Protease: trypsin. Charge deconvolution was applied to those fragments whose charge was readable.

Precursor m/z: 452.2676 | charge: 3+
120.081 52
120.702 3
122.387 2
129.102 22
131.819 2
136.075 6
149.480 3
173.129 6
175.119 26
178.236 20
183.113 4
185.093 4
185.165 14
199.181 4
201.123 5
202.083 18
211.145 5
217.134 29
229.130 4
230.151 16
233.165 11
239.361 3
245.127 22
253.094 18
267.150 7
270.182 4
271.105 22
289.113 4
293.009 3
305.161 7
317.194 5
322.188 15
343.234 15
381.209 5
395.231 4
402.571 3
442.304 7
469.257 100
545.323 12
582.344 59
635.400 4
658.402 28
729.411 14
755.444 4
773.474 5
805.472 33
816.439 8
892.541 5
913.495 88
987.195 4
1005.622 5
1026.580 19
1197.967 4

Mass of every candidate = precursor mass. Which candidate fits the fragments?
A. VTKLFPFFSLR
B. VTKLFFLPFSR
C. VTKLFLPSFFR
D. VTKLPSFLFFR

Best fit: D
Ion matches (b and y): 5 for A, 5 for B, 7 for C and 11 for D.

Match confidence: secure
Matched peaks:
120.081 immonium F
173.129 a2
175.119 y1
183.113 b2-H2O
185.093 internal PS
201.123 b2
211.145 internal LP
230.151 internal TK
270.182 b5 2+
305.161 y2-NH3
322.188 y2
343.234 internal TKL
442.304 b4
469.257 y3
582.344 y4
729.411 y5
755.444 b7-H2O
816.439 y6
913.495 y7
1026.580 y8